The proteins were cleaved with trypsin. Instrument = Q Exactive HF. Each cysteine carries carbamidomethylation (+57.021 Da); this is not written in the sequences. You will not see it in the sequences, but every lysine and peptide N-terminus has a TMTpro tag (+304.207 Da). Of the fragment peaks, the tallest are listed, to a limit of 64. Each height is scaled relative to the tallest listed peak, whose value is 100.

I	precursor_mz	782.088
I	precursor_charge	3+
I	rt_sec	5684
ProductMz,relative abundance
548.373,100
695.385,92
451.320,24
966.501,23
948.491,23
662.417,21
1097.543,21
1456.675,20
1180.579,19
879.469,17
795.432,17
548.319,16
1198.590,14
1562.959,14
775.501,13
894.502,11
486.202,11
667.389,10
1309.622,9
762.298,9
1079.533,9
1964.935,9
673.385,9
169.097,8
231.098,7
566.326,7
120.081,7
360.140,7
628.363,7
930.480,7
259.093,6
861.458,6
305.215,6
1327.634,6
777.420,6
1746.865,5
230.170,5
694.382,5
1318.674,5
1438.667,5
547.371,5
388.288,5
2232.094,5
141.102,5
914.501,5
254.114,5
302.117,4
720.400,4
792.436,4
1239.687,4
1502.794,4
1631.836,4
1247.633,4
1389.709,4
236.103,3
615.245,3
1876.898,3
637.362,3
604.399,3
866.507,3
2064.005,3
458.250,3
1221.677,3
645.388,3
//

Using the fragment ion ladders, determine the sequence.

Charge 3+ and m/z 782.088 put the neutral mass of the precursor at 2343.242 Da.

The y ions, taken from the C-terminus, build up from water plus a proton (19.018):
y1 451.320: +432.302 = K(+304.21)
y2 548.373: +97.053 = P
y3 662.417: +114.044 = N
y4 775.501: +113.084 = L/I
Going from the last y ion to the whole peptide (MH+): 1568.75 = a gap that this step does not resolve

b series read N-terminus first; origin at a proton (1.007):
b2 548.319: +547.312 = a gap that fits D + Q, or E + N, or G + W, after taking off the terminal +304.21 (order open)
b3 695.385: +147.066 = F
b4 792.436: +97.051 = P
b5 879.469: +87.033 = S
b6 966.501: +87.032 = S
b7 1097.543: +131.042 = M
b8 1198.590: +101.047 = T
b9 1327.634: +129.044 = E
b10 1456.675: +129.041 = E

From b 1456.675, y 775.501 and the neutral mass: 113.08 = L/I

Combined: (547.312 Da)FPSSMTEELLNPK. These steps give only the mass of each gap. Each L may be isoleucine.

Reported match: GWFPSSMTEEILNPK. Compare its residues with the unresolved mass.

- (tmtpro)-GW: calculated 547.308, observed 547.312
The whole peptide comes to 2343.243 Da, against 2343.242 measured.

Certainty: very high, 99%
Peak identities: immonium F at 120.08; internal TE at 231.10; internal EE at 259.09; intact tag at 305.22; internal TEE at 360.14; y1 at 451.32; b2 at 548.32; y2 at 548.37; y3-17 at 645.39; y3 at 662.42; a3 at 667.39; b3 at 695.39; y4 at 775.50; b4 at 792.44; b5-18 at 861.46; b5 at 879.47; b6-18 at 948.49; b6 at 966.50; b7-18 at 1079.53; b7 at 1097.54; b8-18 at 1180.58; b8 at 1198.59; b9-18 at 1309.62; b9 at 1327.63; b10-18 at 1438.67; b10 at 1456.68; b14-17 at 1876.90